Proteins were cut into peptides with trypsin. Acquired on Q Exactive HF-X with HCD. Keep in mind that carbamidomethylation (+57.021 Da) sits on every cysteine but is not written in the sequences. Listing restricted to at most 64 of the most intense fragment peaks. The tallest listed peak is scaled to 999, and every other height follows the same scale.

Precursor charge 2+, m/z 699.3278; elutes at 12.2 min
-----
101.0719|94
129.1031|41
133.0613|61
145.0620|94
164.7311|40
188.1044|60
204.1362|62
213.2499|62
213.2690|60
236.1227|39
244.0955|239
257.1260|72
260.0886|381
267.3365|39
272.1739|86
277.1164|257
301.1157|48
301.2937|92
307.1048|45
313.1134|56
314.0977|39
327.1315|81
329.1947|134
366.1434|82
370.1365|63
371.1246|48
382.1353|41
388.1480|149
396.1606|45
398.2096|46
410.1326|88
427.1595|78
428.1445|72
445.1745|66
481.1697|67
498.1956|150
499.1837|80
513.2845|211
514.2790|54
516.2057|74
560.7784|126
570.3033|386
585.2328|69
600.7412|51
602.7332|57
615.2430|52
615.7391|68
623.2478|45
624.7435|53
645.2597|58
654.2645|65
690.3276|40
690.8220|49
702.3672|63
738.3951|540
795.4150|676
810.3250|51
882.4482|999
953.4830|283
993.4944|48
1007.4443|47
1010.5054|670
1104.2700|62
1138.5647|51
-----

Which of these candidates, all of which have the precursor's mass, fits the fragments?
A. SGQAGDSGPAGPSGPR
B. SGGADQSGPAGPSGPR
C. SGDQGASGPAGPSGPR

Candidate C.

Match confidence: firm, 99%
Peak identities: 101.0719 Imm-Q, 145.0620 b2, 244.0955 int(DQ), 257.1260 int(QGA), 260.0886 b3, 272.1739 y2, 301.1157 int(GDQ), 329.1947 y3, 370.1365 b4-H2O, 371.1246 b4-NH3, 388.1480 b4, 398.2096 y9^2, 427.1595 b5-H2O, 428.1445 b5-NH3, 445.1745 b5, 498.1956 b6-H2O, 499.1837 b6-NH3, 513.2845 y5, 516.2057 b6, 560.7784 y13-H2O^2, 570.3033 y6, 585.2328 b7-H2O, 690.3276 precursor-H2O^2, 690.8220 precursor-NH3^2, 738.3951 y8, 795.4150 y9, 882.4482 y10, 953.4830 y11, 1010.5054 y12, 1138.5647 y13